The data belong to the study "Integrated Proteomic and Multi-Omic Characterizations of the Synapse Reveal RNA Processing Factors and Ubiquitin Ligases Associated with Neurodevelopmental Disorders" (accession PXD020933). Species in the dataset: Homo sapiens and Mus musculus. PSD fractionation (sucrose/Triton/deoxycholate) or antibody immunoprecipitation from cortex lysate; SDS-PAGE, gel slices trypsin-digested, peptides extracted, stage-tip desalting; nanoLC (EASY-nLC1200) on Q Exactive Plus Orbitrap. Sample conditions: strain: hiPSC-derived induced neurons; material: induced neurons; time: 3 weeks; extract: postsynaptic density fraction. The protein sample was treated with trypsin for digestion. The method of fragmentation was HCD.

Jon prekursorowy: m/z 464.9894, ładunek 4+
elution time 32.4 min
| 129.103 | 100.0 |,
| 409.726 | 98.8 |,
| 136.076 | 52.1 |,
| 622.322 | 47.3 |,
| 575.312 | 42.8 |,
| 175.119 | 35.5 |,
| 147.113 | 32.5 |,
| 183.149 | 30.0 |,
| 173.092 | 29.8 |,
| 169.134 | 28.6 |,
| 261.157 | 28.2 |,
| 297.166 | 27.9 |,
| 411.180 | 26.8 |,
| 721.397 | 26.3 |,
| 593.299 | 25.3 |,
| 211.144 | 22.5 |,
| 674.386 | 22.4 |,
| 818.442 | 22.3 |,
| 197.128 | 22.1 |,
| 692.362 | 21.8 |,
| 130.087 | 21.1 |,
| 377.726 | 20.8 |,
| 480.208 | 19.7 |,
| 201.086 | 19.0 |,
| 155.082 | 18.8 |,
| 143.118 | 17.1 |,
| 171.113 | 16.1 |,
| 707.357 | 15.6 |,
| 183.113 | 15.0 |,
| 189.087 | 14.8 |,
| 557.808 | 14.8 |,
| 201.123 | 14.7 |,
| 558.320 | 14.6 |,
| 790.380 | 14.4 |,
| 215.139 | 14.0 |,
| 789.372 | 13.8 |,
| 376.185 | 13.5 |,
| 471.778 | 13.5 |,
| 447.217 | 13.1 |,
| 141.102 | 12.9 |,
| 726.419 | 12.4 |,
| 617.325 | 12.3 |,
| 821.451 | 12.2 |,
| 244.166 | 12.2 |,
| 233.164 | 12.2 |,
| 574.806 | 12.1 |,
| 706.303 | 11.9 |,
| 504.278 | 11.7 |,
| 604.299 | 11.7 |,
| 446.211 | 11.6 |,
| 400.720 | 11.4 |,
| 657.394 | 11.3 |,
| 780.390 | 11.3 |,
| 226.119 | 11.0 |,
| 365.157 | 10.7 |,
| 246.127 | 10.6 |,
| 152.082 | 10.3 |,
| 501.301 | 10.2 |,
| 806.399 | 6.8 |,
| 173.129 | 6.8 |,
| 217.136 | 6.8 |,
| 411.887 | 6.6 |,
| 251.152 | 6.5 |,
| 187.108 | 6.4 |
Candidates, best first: {"C(+57.02)LHPLANETFVAKDNK": "99%"}
Calculated monoisotopic mass: 1855.9251 Da | Precursor mass error: +1.8 ppm | Matched intensity: 29% | Cleavages seen: 10 of 15 | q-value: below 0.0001 | Order not shown by the fragments: C1-H3, P4-A6, E8-T9
Annotated peaks:
y(1) 147.113
y(2) 261.157
y(3) 376.185
y(4) 504.278
y(5) 575.312
y(6) 674.386
y(7) 821.451
b(3) 411.180
b(6) 692.362
b(7) 806.399
y(1)-H2O 129.103
y(1)-NH3 130.087
b(7)-NH3 789.372
b(14)-NH3 2+ 790.380
a(2) 246.127